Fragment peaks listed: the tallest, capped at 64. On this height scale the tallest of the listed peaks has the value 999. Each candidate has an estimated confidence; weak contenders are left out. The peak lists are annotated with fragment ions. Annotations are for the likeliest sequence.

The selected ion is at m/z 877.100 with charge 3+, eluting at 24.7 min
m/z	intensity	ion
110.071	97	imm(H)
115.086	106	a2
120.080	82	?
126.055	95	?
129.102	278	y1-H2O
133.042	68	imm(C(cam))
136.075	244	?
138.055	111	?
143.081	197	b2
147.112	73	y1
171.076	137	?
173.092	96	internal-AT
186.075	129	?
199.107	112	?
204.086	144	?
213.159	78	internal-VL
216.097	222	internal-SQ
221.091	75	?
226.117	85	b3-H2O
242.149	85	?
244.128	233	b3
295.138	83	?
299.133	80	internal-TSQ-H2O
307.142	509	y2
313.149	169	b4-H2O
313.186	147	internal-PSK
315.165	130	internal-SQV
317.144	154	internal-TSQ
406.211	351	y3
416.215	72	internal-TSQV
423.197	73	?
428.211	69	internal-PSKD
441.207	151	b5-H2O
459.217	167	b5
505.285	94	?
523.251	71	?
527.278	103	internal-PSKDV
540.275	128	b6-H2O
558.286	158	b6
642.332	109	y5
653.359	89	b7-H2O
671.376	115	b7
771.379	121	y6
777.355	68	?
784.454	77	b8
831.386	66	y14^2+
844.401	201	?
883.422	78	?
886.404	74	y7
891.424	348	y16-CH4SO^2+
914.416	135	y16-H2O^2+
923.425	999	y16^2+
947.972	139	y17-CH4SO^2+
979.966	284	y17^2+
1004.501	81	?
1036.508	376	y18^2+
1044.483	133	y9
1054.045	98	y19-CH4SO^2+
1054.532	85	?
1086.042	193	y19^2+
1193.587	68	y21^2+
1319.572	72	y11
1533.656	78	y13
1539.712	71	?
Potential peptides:
1. AATSQVLLPSKDVM(ox)QGTDEHVVC(cam)K (prob. 99%)
Modifications: oxidation on M14 and carbamidomethylation on C23; Formula: C110H185N31O39S2; Theoretical neutral mass: 2628.2887 Da; Share of listed intensity explained: 78%; Bond coverage: 16 of 23

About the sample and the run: Origin (species): Homo sapiens. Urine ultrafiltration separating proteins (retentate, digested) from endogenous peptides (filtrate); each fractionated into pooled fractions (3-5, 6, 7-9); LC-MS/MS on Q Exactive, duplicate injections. Conditions of this sample: material: urine; clinical group: healthy; extract: protein fraction (ultrafiltration retentate, digested); fraction: fraction 6; method: LC-MS/MS, Q Exactive. The peptide ions were fragmented by HCD.